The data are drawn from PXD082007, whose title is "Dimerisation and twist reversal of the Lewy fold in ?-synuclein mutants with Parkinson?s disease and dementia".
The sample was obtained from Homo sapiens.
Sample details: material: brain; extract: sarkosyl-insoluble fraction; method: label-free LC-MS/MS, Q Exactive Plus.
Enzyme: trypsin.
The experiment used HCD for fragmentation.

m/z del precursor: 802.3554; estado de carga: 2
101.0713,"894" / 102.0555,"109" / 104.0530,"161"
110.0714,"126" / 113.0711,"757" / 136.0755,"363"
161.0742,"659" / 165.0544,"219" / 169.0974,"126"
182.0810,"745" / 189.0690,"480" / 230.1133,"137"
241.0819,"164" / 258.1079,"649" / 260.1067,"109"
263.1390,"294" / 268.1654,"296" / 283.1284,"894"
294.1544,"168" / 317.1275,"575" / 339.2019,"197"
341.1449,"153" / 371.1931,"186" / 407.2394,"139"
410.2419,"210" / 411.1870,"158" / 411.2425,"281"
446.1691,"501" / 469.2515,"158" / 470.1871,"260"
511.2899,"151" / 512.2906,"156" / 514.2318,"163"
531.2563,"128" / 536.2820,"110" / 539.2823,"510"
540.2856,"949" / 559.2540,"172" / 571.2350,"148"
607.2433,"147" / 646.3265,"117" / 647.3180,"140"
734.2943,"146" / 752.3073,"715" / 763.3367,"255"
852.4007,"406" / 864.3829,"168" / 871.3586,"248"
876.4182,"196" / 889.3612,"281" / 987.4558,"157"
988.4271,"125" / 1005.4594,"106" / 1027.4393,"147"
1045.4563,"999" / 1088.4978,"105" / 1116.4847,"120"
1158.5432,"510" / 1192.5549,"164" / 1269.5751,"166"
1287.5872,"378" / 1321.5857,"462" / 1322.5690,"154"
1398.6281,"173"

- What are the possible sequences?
  GMQELGVHPDQETY
Estimated confidence: 99%

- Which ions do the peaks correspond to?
  101.0713 immonium Q, 102.0555 immonium E, 104.0530 immonium M, 110.0714 immonium H, 136.0755 immonium Y, 161.0742 a(2), 182.0810 y(1), 189.0690 b(2), 230.1133 internal-QE-28, 258.1079 internal-QE, 260.1067 internal-MQ, 283.1284 y(2), 294.1544 internal-GVH, 317.1275 b(3), 341.1449 internal-PDQ, 371.1931 internal-QEL, 407.2394 internal-LGVH, 446.1691 b(4), 470.1871 internal-PDQE, 514.2318 y(9)-18^2+, 531.2563 a(5), 559.2540 b(5), 571.2350 internal-PDQET, 734.2943 y(6)-18, 752.3073 y(6), 852.4007 b(8), 871.3586 y(7)-18, 889.3612 y(7), 988.4271 y(8), 1027.4393 y(9)-18, 1045.4563 y(9), 1158.5432 y(10), 1269.5751 y(11)-18, 1287.5872 y(11), 1321.5857 b(12), 1398.6281 y(12)-17

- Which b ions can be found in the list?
  b2, b3, b4, b5, b8 and b12.